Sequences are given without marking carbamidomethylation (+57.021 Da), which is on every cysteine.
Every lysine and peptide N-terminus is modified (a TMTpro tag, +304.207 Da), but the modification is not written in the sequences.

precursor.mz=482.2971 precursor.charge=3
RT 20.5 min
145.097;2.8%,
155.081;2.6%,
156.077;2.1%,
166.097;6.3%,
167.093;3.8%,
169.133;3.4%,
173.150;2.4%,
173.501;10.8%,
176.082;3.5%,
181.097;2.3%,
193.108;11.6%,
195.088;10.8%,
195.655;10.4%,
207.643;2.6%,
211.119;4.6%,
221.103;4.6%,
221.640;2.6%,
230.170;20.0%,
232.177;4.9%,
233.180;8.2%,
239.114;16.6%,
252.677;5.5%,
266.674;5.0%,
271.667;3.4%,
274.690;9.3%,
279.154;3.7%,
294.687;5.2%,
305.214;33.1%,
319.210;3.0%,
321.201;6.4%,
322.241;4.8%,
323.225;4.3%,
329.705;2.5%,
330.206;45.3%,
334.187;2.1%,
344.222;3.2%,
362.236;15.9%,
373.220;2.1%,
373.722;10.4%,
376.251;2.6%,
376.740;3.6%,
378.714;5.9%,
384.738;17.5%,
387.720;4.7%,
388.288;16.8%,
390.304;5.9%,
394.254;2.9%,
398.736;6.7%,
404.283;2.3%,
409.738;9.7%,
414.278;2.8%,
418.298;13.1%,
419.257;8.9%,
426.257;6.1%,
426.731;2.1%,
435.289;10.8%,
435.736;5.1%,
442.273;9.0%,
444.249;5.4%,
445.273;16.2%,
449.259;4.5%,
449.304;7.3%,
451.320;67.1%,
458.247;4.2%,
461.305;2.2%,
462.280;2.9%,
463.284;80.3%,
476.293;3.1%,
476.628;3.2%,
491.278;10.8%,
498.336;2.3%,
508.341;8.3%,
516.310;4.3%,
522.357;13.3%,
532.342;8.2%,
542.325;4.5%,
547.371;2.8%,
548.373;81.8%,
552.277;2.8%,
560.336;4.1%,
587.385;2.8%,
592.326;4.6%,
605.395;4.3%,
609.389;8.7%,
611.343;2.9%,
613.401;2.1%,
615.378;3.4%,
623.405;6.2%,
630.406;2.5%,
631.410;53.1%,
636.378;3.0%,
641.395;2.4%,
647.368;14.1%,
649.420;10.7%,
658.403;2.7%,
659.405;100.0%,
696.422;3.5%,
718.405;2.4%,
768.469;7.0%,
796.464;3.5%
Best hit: GTPVHTPK
Conf.: very high, 99%
Other possibilities: n/a
Monoisotopic mass: 1443.8695 Da; Precursor error: -0.0 ppm; Intensity explained: 56%; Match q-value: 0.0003; Protein match: Serine/threonine-protein kinase BRSK2 (Brsk2, D3ZML2); Precursor neutral mass: 1443.869 Da; Residues the ladder does not order: none
What each peak is:
- 211.119: int. HT-CO
- 221.103: int. HT-H2O
- 239.114: int. HT
- 274.690: y2(2+)
- 305.214: cleaved tag
- 334.187: int. PVH
- 362.236: b1
- 384.738: y4-H2O(2+)
- 398.736: b5(2+)
- 435.289: a2
- 445.273: b2-H2O
- 449.259: b6(2+)
- 451.320: y1
- 463.284: b2
- 476.293: precursor-H2O(3+)
- 476.628: precursor-H2O(3+) 13C
- 532.342: a3
- 542.325: y7(2+)
- 548.373: y2
- 560.336: b3
- 631.410: y3-H2O
- 641.395: b4-H2O
- 649.420: y3
- 659.405: b4
- 768.469: y4-H2O
- 796.464: b5

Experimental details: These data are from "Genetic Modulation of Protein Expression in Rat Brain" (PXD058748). The sample was prepared from Rattus norvegicus. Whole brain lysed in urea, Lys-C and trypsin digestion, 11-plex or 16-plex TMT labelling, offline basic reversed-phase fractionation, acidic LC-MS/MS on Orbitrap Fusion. Experimental condition: material: whole brain. The enzyme used for digestion was trypsin. The measurements used Orbitrap Fusion as the mass spectrometer and HCD for fragmentation.